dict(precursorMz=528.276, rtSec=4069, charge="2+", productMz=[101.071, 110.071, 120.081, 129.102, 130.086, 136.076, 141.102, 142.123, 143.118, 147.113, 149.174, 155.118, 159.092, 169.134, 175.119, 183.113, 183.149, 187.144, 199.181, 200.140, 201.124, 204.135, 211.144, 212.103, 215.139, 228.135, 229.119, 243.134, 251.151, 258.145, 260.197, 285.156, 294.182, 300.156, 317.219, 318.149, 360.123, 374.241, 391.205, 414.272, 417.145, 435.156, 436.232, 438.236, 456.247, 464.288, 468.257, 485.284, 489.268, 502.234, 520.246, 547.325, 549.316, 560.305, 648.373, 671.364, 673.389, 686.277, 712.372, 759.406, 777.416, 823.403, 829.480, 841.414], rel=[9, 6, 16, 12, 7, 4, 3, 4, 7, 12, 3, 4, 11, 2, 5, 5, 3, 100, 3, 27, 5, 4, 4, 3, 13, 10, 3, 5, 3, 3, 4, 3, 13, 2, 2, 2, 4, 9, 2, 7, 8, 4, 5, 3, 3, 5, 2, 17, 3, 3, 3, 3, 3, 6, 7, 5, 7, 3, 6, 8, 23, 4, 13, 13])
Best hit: TIETM[Oxidation]GIFK
Est. probability: 0.99
Modifications: oxidation on M5; Molecular formula: C47H78N10O15S; Backbone bonds with an ion: 5 of 8; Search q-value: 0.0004; Protein match: Lysine 5,6-aminomutase alpha subunit (FN1863, Q8RHX7); Protein positions: 467-475; Protein's organism: Fusobacterium nucleatum
Annotated peaks:
147.113 → y1
294.182 → y2
464.288 → y4
712.372 → y6
841.414 → y7
215.139 → b2
129.102 → y1-H2O
130.086 → y1-NH3
547.325 → y5-CH4SO
648.373 → y6-CH4SO
777.416 → y7-CH4SO
823.403 → y7-H2O
187.144 → a2
318.149 → int. M[Oxidation]GI
435.156 → int. ETM[Oxidation]G
120.081 → Imm-F
Looks chimeric with: NIGVIADGGIK/2 at m/z 528.81, with b2 228.135, y2 260.197, b3 285.156, y3 317.219, y4 374.241, y5 489.268, y6 560.305, y7 673.389, y9 829.480

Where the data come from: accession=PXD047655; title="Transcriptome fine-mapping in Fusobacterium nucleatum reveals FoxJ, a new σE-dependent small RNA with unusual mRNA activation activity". Sampled organism(s): Fusobacterium nucleatum subsp. nucleatum ATCC 23726. Experimental condition: strain: ATCC 23726; material: cells; genome: NZ_CP028109.1. Cleaved with trypsin. Instrument = Orbitrap Fusion; fragmentation = HCD.